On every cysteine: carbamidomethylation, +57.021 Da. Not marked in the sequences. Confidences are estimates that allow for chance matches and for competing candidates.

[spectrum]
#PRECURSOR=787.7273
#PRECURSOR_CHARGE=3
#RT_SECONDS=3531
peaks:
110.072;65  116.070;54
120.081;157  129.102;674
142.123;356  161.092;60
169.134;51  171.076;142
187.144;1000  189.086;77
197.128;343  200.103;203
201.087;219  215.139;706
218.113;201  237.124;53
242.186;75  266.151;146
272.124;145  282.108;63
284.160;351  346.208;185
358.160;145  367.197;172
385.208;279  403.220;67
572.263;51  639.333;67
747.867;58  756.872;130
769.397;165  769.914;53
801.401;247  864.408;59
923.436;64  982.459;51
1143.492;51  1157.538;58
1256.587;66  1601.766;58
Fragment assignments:
218.113 → y2 +QA
346.208 → y3 +K
864.408 → y7
801.401 → y14²⁺
923.436 → y16²⁺ +ED
215.139 → b2 +IT
403.220 → b4 +ST
200.103 → y2-H2O
201.087 → y2-NH3
769.397 → y14-CH4SO²⁺
197.128 → b2-H2O
284.160 → b3-H2O
385.208 → b4-H2O
187.144 → a2
161.092 → int TS-CO
171.076 → int TS-H2O
189.086 → int TS
242.186 → int LK
358.160 → int IED
110.072 → immonium H
120.081 → immonium F
Best hit: ITSTIEDPSIFGHVEEM(+15.99)LKQA - probable
Elemental formula: C103H165N25O36S; Calculated mass: 2360.1570 Da; Error: +1.3 ppm; Explained intensity: 67%; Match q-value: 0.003; Source protein: Acyl-CoA synthetase short-chain family member 3, mitochondrial (ACSS3, Q9H6R3); Residues: 666-686; Organism: Homo sapiens; Observed mass: 2360.160 Da; Residues the ladder does not order: I1-T2, S3-T4, E6-D7, P8-V14, E15-L18, Q20-A21

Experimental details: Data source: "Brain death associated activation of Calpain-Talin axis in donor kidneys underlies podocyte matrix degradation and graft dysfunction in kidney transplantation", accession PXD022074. The sample was obtained from Homo sapiens. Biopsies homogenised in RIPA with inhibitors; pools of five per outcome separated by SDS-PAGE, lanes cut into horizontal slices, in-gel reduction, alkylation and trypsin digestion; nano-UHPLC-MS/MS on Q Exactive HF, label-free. The sample: run type: fraction series; material: kidney cortex biopsy, pooled; fraction: gel slice 11. enzyme=trypsin. MS used: Q Exactive HF.